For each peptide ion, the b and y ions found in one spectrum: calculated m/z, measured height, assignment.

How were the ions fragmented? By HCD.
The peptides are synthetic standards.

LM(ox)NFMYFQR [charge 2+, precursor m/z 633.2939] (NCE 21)
BEGIN PEAKS
ion 175.1190: 9 y1
ion 261.1267: 53 b2
ion 303.1775: 9 y2
ion 375.1697: 11 b3
ion 450.2459: 21 y3
ion 522.2381: 20 b4
ion 576.7519: 31 y8 2+
ion 613.3093: 36 y4
ion 653.2786: 11 b5
ion 744.3497: 48 y5
ion 816.3419: 7 b6
ion 891.4182: 20 y6
ion 963.4103: 4 b7
ion 1005.4611: 100 y7
ion 1091.4689: 4 b8
ion 1152.4965: 3 y8
END PEAKS

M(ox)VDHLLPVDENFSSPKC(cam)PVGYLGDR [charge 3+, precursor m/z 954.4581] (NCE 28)
BEGIN PEAKS
ion 175.1190: 20 y1
ion 247.1111: 5 b2
ion 347.1674: 5 y3
ion 362.1380: 5 b3
ion 499.1969: 19 b4
ion 518.7477: 5 y9 2+
ion 582.7952: 3 y10 2+
ion 583.2816: 5 b10 2+
ion 612.2810: 32 b5
ion 623.3148: 3 y5
ion 631.3215: 26 y11 2+
ion 674.8375: 6 y12 2+
ion 680.3362: 15 y6
ion 713.8372: 6 b12 2+
ion 718.3536: 6 y13 2+
ion 725.3651: 56 b6
ion 779.4046: 4 y7
ion 791.8878: 7 y14 2+
ion 848.9092: 7 y15 2+
ion 849.3956: 6 b15 2+
ion 876.4574: 51 y8
ion 913.4305: 14 y16 2+
ion 921.4863: 8 b8
ion 970.9440: 3 y17 2+
ion 993.4584: 3 b17 2+
ion 1036.4880: 36 y9
ion 1069.0046: 100 y19 2+
ion 1125.5466: 42 y20 2+
ion 1164.5830: 7 y10
ion 1165.5558: 7 b10
ion 1182.0886: 21 y21 2+
ion 1250.6180: 4 y22 2+
ion 1261.6357: 38 y11
ion 1279.5988: 6 b11
ion 1308.1316: 5 y23 2+
ion 1348.6678: 15 y12
ion 1435.6998: 12 y13
ion 1582.7682: 6 y14
ion 1600.7312: 4 b14
END PEAKS

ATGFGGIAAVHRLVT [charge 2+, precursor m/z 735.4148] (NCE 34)
BEGIN PEAKS
ion 110.0706: 4 immonium H
ion 120.0655: 2 y1
ion 173.0921: 25 b2
ion 219.1339: 1 y2
ion 230.1135: 13 b3
ion 377.1819: 5 b4
ion 398.2454: 2 y7 2+
ion 433.7640: 8 y8 2+
ion 434.2034: 3 b5
ion 488.3191: 26 y4
ion 490.3060: 3 y9 2+
ion 491.2249: 9 b6
ion 518.8167: 4 y10 2+
ion 547.3275: 11 y11 2+
ion 569.8094: 17 b12 2+
ion 604.3090: 5 b7
ion 620.8617: 5 y12 2+
ion 625.3780: 52 y5
ion 626.3515: 17 b13 2+
ion 649.3724: 9 y13 2+
ion 675.3461: 4 b8
ion 675.8857: 9 b14 2+
ion 699.8962: 4 y14 2+
ion 724.4464: 32 y6
ion 746.3832: 3 b9
ion 795.4835: 50 y7
ion 866.5207: 100 y8
ion 979.6047: 16 y9
ion 982.5105: 2 b11
ion 1036.6262: 23 y10
ion 1093.6477: 63 y11
ion 1138.6116: 1 b12
ion 1240.7161: 6 y12
ion 1297.7375: 15 y13
END PEAKS

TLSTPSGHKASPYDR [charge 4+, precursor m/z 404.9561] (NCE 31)
BEGIN PEAKS
ion 175.1190: 28 y1
ion 215.1390: 17 b2
ion 275.6346: 15 y4 2+
ion 290.1459: 10 y2
ion 319.1506: 2 y5 2+
ion 344.1737: 1 y9 3+
ion 373.1844: 2 y10 3+
ion 405.5353: 47 y11 3+
ion 418.7167: 5 y7 2+
ion 439.2178: 3 y12 3+
ion 453.2092: 18 y3
ion 487.2462: 15 y8 2+
ion 515.7569: 18 y9 2+
ion 550.2620: 46 y4
ion 559.2729: 43 y10 2+
ion 607.7993: 100 y11 2+
ion 637.2940: 29 y5
ion 658.3231: 5 y12 2+
ion 701.8391: 5 y13 2+
ion 708.3311: 48 y6
ion 836.4261: 21 y7
ion 973.4850: 2 y8
ion 1030.5065: 2 y9
ion 1117.5385: 2 y10
END PEAKS

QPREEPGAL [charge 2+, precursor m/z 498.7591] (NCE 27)
BEGIN PEAKS
ion 132.1019: 100 y1
ion 203.1390: 44 y2
ion 226.1186: 15 b2
ion 320.6561: 3 b5 2+
ion 357.2133: 58 y4
ion 369.1825: 6 b6 2+
ion 397.6932: 19 b7 2+
ion 433.2118: 81 b8 2+
ion 640.3049: 46 b5
ion 737.3577: 11 b6
ion 771.3995: 6 y7
ion 794.3792: 61 b7
ion 865.4163: 86 b8
ion 868.4523: 7 y8
END PEAKS

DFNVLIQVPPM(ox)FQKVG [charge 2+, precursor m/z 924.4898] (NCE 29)
BEGIN PEAKS
ion 263.1026: 8 b2
ion 303.2027: 5 y3
ion 377.1456: 32 b3
ion 431.2613: 2 y4
ion 476.2140: 41 b4
ion 589.2980: 35 b5
ion 702.3821: 15 b6
ion 736.4207: 5 y13 2+
ion 822.4178: 8 y7
ion 830.4407: 9 b7
ion 919.4706: 100 y8
ion 929.5091: 14 b8
ion 1018.5390: 14 y9
ion 1146.5975: 11 y10
ion 1259.6816: 15 y11
ion 1372.7657: 6 y12
END PEAKS

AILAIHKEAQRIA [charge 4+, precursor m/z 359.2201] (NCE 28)
BEGIN PEAKS
ion 185.1284: 19 b2
ion 298.2125: 2 b3
ion 318.1823: 3 y8 3+
ion 355.8770: 10 y9 3+
ion 359.2401: 17 y3
ion 379.5560: 11 y10 3+
ion 408.2403: 11 y7 2+
ion 417.2507: 24 y11 3+
ion 454.9454: 1 y12 3+
ion 476.7698: 93 y8 2+
ion 487.2987: 5 y4
ion 533.3118: 46 y9 2+
ion 538.3166: 2 b10 2+
ion 558.3358: 14 y5
ion 568.8304: 100 y10 2+
ion 616.3671: 1 b11 2+
ion 625.3724: 30 y11 2+
ion 687.3784: 26 y6
ion 815.4734: 31 y7
ion 952.5323: 5 y8
END PEAKS

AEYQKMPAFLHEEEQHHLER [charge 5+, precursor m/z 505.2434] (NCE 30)
BEGIN PEAKS
ion 175.1190: 13 y1
ion 201.0870: 26 b2
ion 277.6559: 20 y4 2+
ion 304.1616: 5 y2
ion 310.6556: 1 b5 2+
ion 346.1854: 10 y5 2+
ion 364.1503: 6 b3
ion 410.2146: 2 y6 2+
ion 417.2456: 20 y3
ion 448.5411: 22 y10 3+
ion 474.7359: 2 y7 2+
ion 486.2358: 9 y11 3+
ion 492.2089: 7 b4
ion 535.2586: 11 y12 3+
ion 539.2573: 7 y8 2+
ion 554.3045: 27 y4
ion 558.9376: 18 y13 3+
ion 591.2885: 100 y14 3+
ion 603.7785: 24 y9 2+
ion 620.3038: 5 b5
ion 634.9687: 13 y15 3+
ion 672.3080: 57 y10 2+
ion 677.6670: 9 y16 3+
ion 691.3634: 9 y5
ion 728.8500: 21 y11 2+
ion 751.3444: 5 b6
ion 802.3842: 20 y12 2+
ion 819.4220: 2 y6
ion 837.9028: 17 y13 2+
ion 886.4291: 40 y14 2+
ion 948.4646: 2 y7
ion 951.9494: 4 y15 2+
ion 1077.5072: 7 y8
ion 1206.5498: 7 y9
END PEAKS

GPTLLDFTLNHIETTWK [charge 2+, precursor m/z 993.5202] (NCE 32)
BEGIN PEAKS
ion 147.1128: 21 y1
ion 155.0815: 18 b2
ion 256.1292: 64 b3
ion 333.1921: 32 y2
ion 369.2133: 40 b4
ion 535.2875: 25 y4
ion 664.3301: 28 y5
ion 726.3801: 16 b13 2+
ion 777.4141: 25 y6
ion 809.4172: 21 y13 2+
ion 914.4730: 42 y7
ion 1028.5160: 36 y8
ion 1141.6000: 50 y9
ion 1242.6477: 53 y10
ion 1389.7162: 50 y11
ion 1504.7430: 100 y12
ion 1617.8271: 49 y13
END PEAKS

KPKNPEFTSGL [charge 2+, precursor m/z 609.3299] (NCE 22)
BEGIN PEAKS
ion 132.1019: 13 y1
ion 189.1234: 19 y2
ion 226.1550: 30 b2
ion 276.1554: 40 y3
ion 354.2500: 11 b3
ion 377.2031: 22 y4
ion 468.2929: 16 b4
ion 471.7558: 27 b8 2+
ion 515.2719: 96 b9 2+
ion 524.2715: 19 y5
ion 543.7825: 100 b10 2+
ion 545.2824: 17 y10 2+
ion 694.3882: 20 b6
ion 750.3668: 34 y7
ion 841.4567: 47 b7
ion 864.4098: 7 y8
ion 942.5043: 57 b8
ion 992.5048: 25 y9
ion 1029.5364: 22 b9
ion 1086.5579: 16 b10
ion 1089.5575: 35 y10
END PEAKS